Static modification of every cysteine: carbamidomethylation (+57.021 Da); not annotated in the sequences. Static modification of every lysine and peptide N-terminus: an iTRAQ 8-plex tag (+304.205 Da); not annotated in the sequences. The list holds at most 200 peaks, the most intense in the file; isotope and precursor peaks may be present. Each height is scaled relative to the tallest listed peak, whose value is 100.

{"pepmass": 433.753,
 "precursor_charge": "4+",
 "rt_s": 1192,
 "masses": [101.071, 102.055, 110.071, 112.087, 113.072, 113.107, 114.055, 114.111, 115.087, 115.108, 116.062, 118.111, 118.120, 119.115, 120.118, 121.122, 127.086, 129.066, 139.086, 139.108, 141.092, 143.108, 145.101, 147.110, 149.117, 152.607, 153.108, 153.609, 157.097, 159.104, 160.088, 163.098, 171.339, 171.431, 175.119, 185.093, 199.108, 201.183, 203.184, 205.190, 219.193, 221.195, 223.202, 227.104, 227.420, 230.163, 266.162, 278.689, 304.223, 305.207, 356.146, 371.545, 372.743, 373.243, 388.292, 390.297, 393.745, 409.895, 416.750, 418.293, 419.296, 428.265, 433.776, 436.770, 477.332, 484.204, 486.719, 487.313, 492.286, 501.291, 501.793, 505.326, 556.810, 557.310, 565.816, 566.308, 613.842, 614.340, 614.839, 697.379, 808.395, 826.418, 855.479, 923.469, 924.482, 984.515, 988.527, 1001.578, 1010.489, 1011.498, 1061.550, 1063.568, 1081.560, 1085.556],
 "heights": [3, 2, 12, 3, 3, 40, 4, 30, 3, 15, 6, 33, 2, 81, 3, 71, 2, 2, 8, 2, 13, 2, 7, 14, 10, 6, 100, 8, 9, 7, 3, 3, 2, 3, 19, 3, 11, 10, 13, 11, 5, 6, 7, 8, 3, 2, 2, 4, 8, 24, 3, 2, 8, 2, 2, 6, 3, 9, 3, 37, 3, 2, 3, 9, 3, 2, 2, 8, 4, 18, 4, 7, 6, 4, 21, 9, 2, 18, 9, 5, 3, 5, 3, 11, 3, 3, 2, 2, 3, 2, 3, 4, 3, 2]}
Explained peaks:
ion	m/z
y1	175.119
y3^2+	372.743
y4^2+	436.770
y5	1001.578
y5^2+	501.291
y6^2+	565.816
y7^2+	614.340
y7^3+	409.895
b1	418.293
b2	505.326
b6	988.527
y4-NH3^2+	428.265
y5-H2O^2+	492.286
y6-H2O^2+	556.810
b2-H2O	487.313
a1	390.297
a2	477.332
internal-PEE	356.146
internal-PEEQ	484.204
imm. Q	101.071
imm. E	102.055
imm. H	110.071
imm. R-NH3	112.087
tag reporter	113.107
tag reporter	114.111
tag reporter	115.108
tag reporter	118.111
tag reporter	118.120
tag reporter	119.115
tag reporter	120.118
tag reporter	121.122
y3^2+ isotope	373.243
b1 isotope	419.296
y5^2+ isotope	501.793
y6-H2O^2+ isotope	557.310
y7^2+ isotope	614.839
Match: LSPEEQHKR, probability 99%
Calculated monoisotopic mass: 1730.9889 Da
Intensity explained: 55%
Bonds covered: 7 of 8
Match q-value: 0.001
Observed mass: 1730.983 Da

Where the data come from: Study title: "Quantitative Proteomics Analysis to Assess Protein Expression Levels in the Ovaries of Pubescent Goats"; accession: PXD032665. Sample from Capra hircus. Sample details: strain: Anhui white goat; material: ovary; itraq mix: prepubertal and pubertal ovaries. Proteins were proteolysed with trypsin. Spectrometer: Q Exactive HF.